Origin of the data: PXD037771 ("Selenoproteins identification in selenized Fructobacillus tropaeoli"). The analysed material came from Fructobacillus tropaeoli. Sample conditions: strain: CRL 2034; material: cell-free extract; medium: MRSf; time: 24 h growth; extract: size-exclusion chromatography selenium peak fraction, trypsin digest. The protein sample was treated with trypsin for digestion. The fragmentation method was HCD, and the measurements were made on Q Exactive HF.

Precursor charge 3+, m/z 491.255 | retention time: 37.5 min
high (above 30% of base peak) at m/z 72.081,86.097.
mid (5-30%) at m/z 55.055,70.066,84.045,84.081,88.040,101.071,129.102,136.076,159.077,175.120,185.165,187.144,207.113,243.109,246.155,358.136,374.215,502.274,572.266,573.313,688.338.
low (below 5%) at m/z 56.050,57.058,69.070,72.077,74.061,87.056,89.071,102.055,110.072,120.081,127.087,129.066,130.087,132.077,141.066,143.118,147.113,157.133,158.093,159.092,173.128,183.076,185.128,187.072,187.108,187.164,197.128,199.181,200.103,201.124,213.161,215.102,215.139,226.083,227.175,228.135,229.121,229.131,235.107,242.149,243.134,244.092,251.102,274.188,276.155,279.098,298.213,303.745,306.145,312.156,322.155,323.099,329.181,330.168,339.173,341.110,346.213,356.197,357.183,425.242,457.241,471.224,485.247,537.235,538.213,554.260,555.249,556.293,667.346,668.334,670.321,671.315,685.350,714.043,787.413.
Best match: TINQDLVDAQQAR
Match confidence: high
Modifications: none; Calculated mass: 1470.7427 Da; Share of listed intensity explained: 69%; Bond coverage: 11 of 12; From protein: DNA topoisomerase 1 (topA, A0ABM9MSQ1); Location: 151-163; Protein's organism: Fructobacillus tropaeoli
Assigned peaks: {"y1+": 175.12, "y2+": 246.16, "y3+": 374.22, "y4+": 502.27, "y5+": 573.31, "y6+": 688.34, "y7+": 787.41, "b2+": 215.14, "b3+": 329.18, "b4+": 457.24, "b5+": 572.27, "b6+": 685.35, "y1-NH3+": 158.09, "y2-NH3+": 229.13, "y3-NH3+": 357.18, "y5-NH3+": 556.29, "y6-H2O+": 670.32, "y6-NH3+": 671.32, "b2-H2O+": 197.13, "b3-NH3+": 312.16, "b5-H2O+": 554.26, "b5-NH3+": 555.25, "b6-H2O+": 667.35, "b6-NH3+": 668.33, "a1+": 74.06, "a2+": 187.14, "p-H2O+++": 485.25, "int(DA-CO)": 159.08, "int(LV-CO)": 185.17, "int(DA)": 187.07, "int(VD-CO)": 187.11, "int(AQ)": 200.10, "int(LV)": 213.16, "int(VD)": 215.10, "int(IN)": 228.14, "int(NQ)": 243.11, "int(QD)": 244.09, "int(NQD)": 358.14, "immonium V": 72.08, "immonium Q-NH3": 84.05, "immonium L/I": 86.10, "immonium N": 87.06, "immonium D": 88.04, "immonium Q": 101.07}